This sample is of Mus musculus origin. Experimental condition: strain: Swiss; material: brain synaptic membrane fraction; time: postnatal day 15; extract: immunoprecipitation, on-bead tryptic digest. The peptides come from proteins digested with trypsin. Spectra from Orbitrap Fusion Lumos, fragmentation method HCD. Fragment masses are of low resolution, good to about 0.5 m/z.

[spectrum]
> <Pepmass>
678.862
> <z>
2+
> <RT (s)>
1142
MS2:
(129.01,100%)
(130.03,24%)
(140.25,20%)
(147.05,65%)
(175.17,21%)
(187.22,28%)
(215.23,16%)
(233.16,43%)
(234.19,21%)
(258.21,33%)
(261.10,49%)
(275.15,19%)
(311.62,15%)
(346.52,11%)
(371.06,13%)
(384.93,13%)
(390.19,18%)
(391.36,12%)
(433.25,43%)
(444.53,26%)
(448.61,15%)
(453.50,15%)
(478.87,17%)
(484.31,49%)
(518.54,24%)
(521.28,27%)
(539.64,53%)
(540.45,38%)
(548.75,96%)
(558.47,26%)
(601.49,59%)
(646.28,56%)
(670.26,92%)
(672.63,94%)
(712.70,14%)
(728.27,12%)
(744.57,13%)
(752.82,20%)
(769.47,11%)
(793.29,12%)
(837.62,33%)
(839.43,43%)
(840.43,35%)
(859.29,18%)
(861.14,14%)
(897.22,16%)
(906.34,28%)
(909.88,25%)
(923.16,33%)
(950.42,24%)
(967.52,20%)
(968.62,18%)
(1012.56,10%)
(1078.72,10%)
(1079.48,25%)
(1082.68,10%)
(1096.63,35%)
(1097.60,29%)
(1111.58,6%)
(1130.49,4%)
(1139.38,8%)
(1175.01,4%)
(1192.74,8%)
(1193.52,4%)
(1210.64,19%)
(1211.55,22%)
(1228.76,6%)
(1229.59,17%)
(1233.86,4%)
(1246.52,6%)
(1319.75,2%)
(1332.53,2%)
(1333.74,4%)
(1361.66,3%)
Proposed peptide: FLEKYKDSAQK (confidence 0.99)
PTMs: none
Chemical formula: C62H97N15O19
Calculated monoisotopic mass: 1355.7085 Da
Share of listed intensity explained: 45%
Backbone bonds with an ion: 6 of 10
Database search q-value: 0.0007
Protein: Sodium/potassium-transporting ATPase subunit beta-1 (Atp1b1, P14094)
Protein's organism: Mus musculus
Precursor neutral mass: 1355.709 Da
Residues whose order the peaks leave open: F1-L2, Y5-D7, S8-A9
Fragment ions: 129.01 [y1-H2O], 548.75 [y9++], 670.26 [precursor-H2O++], 147.05 [y1], 261.10 [b2], 484.31 [y8++], 433.25 [y4], 233.16 [a2], 839.43 [y7], 1096.63 [y9], 1097.60 [y9 13C], 906.34 [b7-H2O], 1079.48 [y9-NH3], 518.54 [b4], 950.42 [y8-NH3], 967.52 [y8], 275.15 [y2], 1210.64 [b10], 390.19 [b3], 1082.68 [b9], 1192.74 [b10-H2O or y10-NH3]